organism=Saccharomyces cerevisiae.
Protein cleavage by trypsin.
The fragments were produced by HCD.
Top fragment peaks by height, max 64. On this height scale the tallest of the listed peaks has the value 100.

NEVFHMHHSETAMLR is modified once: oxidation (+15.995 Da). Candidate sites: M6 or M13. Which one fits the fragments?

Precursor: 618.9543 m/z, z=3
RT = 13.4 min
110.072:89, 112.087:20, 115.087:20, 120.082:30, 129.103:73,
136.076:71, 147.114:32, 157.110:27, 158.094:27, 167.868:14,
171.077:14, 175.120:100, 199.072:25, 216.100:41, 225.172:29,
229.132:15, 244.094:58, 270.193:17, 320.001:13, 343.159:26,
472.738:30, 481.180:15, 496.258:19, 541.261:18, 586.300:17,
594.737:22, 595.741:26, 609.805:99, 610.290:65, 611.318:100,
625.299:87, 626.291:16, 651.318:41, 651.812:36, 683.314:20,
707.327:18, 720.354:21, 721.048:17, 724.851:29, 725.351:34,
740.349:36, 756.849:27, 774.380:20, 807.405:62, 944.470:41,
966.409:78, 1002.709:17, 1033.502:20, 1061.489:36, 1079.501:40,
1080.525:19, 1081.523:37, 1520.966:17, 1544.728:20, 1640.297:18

The ions y7 at 807.405, y8 at 944.470 and y9 at 1081.523 fit M6 and not M13. The site turns out to be M6: NEVFHM(+15.99)HHSETAMLR.

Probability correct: 0.99
Marked peaks: 175.12 y1 | 807.41 y7 | 944.47 y8 | 472.74 y8^2 | 1081.52 y9 | 541.26 y9^2 | 683.31 y11^2 | 756.85 y12^2 | 244.09 b2 | 343.16 b3 | 157.11 y1-H2O | 158.09 y1-NH3 | 651.32 y11-CH4SO^2 | 724.85 y12-CH4SO^2 | 216.10 a2 | 110.07 imm H | 112.09 imm R-NH3 | 120.08 imm F | 725.35 y12-CH4SO^2 isotope
Probably mixed in: RLPEDESYAR/2 at m/z 618.31, with 270.19 b2 | 611.32 b5 | 625.30 y5 | 1061.49 b9 | 1079.50 y9